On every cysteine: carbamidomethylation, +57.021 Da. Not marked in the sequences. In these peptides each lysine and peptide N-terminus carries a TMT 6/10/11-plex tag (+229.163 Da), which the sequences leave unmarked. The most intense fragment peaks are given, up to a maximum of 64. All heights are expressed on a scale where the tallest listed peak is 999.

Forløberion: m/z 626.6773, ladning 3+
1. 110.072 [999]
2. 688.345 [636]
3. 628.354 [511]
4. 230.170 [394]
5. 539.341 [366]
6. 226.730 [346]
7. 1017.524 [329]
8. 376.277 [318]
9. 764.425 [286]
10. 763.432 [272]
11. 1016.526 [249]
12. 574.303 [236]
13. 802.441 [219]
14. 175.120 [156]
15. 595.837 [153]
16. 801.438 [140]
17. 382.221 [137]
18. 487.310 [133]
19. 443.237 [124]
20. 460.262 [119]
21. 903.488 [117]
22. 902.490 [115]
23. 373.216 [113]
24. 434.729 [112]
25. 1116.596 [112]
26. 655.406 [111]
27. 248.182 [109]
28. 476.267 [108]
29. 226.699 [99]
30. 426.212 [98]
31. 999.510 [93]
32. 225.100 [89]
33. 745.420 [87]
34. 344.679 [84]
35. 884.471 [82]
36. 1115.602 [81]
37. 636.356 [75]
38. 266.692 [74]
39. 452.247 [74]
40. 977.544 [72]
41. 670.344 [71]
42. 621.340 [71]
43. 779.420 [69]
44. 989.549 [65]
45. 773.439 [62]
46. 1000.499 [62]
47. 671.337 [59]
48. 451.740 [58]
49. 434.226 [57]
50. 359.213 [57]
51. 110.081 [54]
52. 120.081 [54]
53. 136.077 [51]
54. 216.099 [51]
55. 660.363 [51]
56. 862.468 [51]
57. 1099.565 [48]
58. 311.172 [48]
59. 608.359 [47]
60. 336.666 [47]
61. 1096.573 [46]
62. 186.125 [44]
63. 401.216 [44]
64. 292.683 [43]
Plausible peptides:
#1 ETNNLTNVHSYK [90%]
Chemical formula: C76[13C]8H134N20[15N]2O26
Theoretical neutral mass: 1877.0049 Da
Precursor mass error: +2.8 ppm
Explained intensity: 57%
Backbone bonds with an ion: 10 of 11
Order not fixed by the main ion series: H9-S10
Fragment matches: 110.072: immonium H | 136.077: immonium Y | 216.099: internal TN | 225.100: internal HS | 230.170: tag ion | 359.213: b1+ | 373.216: y4-H2O++ | 376.277: y1+ | 382.221: y4++ | 460.262: b2+ | 539.341: y2+ | 574.303: b3+ | 595.837: y8++ | 608.359: y3-H2O+ | 660.363: a4+ | 670.344: b10++ | 688.345: b4+ | 745.420: y4-H2O+ | 763.432: y4+ | 773.439: a5+ | 801.438: b5+ | 884.471: b6-H2O+ | 902.490: b6+ | 903.488: b6+ M+1 | 999.510: b7-NH3+ | 1000.499: b7-NH3+ M+1 | 1016.526: b7+ | 1115.602: b8+ | 1116.596: b8+ M+1

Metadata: Source organism: Arabidopsis thaliana. Experimental condition: material: whole seedlings. The protease used was trypsin. The peptide ions were fragmented by HCD; the mass spectrometer was Q Exactive.